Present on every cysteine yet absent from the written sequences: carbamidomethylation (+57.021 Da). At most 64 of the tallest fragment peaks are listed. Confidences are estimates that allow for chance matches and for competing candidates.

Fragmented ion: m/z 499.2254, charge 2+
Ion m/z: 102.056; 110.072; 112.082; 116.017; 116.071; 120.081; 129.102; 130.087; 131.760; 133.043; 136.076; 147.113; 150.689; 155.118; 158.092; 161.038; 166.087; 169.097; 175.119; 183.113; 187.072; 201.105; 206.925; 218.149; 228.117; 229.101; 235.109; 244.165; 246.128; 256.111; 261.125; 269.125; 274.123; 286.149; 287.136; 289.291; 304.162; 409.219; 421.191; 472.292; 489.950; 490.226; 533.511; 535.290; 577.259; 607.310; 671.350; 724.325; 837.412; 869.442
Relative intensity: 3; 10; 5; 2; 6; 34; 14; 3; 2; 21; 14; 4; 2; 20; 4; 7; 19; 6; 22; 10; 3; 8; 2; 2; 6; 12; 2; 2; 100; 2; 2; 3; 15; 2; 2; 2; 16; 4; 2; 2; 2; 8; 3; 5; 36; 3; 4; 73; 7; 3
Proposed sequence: CLFSGEER
How sure: 99%
Other contenders: none
Calculated monoisotopic mass: 996.4335 Da
Precursor mass error: +2.8 ppm
Matched intensity: 65%
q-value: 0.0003
Neutral mass: 996.436 Da
Residues whose order the peaks leave open: G5-E6
Ion assignments: 102.056 imm E, 120.081 imm F, 133.043 a1, 158.092 y1-17, 175.119 y1, 187.072 internal GE, 235.109 internal FS, 246.128 a2, 256.111 b2-18, 274.123 b2, 286.149 y2-18, 287.136 y2-17, 304.162 y2, 421.191 b3, 490.226 y4, 577.259 y5, 724.325 y6, 837.412 y7

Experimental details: Recorded for this sample: organism: Treponema pedis; material: cell pellet. Digestion enzyme: trypsin. The measurements were made on Q Exactive.